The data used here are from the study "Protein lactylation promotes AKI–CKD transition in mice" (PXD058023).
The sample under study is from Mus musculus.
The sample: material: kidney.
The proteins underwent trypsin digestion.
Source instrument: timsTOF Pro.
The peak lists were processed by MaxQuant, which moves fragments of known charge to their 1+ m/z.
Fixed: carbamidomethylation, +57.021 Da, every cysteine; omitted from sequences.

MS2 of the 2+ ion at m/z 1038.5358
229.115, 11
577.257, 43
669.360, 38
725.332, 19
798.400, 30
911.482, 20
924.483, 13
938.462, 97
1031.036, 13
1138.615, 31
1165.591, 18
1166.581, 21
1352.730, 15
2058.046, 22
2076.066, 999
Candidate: VEAQLQELQVK(hib)FSEGER, very low, 35%; alternatively other, moderate, 65%
Matched peaks:
* 229.115 = b2
* 577.257 = y5
* 669.360 = b6
* 798.400 = b7
* 911.482 = b8
* 924.483 = y15 2+
* 938.462 = y7
* 1138.615 = b10
* 1165.591 = y9
* 1352.730 = b11
* 2076.066 = parent